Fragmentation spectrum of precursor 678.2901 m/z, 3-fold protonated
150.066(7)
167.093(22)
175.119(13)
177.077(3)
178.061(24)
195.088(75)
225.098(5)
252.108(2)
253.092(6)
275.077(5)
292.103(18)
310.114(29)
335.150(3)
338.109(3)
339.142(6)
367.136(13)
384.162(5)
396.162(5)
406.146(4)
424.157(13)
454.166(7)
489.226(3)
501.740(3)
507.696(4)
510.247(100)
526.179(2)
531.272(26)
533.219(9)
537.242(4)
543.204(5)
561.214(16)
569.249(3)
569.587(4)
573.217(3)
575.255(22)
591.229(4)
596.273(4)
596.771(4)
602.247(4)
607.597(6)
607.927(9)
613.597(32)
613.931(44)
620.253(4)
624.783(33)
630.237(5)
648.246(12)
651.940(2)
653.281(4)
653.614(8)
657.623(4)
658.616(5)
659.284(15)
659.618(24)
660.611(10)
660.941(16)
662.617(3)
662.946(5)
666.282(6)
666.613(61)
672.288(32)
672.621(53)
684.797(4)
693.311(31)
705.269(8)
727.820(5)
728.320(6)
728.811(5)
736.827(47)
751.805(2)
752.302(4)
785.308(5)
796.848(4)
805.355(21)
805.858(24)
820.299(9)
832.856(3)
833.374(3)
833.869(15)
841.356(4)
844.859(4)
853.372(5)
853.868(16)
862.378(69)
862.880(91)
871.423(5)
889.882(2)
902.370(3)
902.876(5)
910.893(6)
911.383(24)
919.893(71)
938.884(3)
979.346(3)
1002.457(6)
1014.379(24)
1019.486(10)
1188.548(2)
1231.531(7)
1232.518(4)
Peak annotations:
175.119 → y1 +R
335.150 → y2 +C[+57.0215]
531.272 → y4 +PV
1019.486 → y8
510.247 → y8++
596.273 → y10++ +GD
624.783 → y11++ +G
693.311 → y12++ +H
736.827 → y13++ +S
805.355 → y14++ +H
833.869 → y15++ +G
862.378 → y16++ +G
575.255 → y16+++
919.893 → y17++ +D
613.597 → y17+++
659.284 → y18+++ +H
195.088 → b2 +GH
310.114 → b3 +D
367.136 → b4 +G
424.157 → b5 +G
561.214 → b6 +H
648.246 → b7 +S
785.308 → b8 +H
1014.379 → b11 +GGD
507.696 → b11++
573.217 → b12++ +M
751.805 → b15++ +SNR
871.423 → y7-NH3
1002.457 → y8-NH3
1231.531 → y11-NH3
684.797 → y12-NH3++
727.820 → y13-H2O++
728.320 → y13-NH3++
796.848 → y14-NH3++
853.372 → y16-H2O++
853.868 → y16-NH3++
910.893 → y17-H2O++
911.383 → y17-NH3++
177.077 → b2-H2O
292.103 → b3-H2O
406.146 → b5-H2O
543.204 → b6-H2O
630.237 → b7-H2O
841.356 → b17-NH3++
167.093 → a2
339.142 → a4
396.162 → a5
533.219 → a6
620.253 → a7
672.288 → p-H2O+++
672.621 → p-NH3+++
225.098 → internal-HS
252.108 → internal-GGH
253.092 → internal-HD
489.226 → internal-MSNR
596.771 → y10++ iso1
613.931 → y17+++ iso1
659.618 → y18+++ iso1
805.858 → y14++ iso1
862.880 → y16++ iso1
Best hit: GHDGGHSHGGDMSNRPVC[+57.0215]R (confidence 99%)
Modified residues: carbamidomethylation on C18
Formula: C78H121N33O28S2
Calculated monoisotopic mass: 2031.8500 Da
Bond coverage: 14 of 18
Protein match: Serine/threonine-protein phosphatase 1 regulatory subunit 10 (PPP1R10, Q96QC0)
Species: Homo sapiens
Stretches of unproven order: G10-D11, S13-R15, P16-V17

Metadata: The sample is from Homo sapiens. The peptides come from proteins digested with trypsin. How were the ions fragmented? By HCD.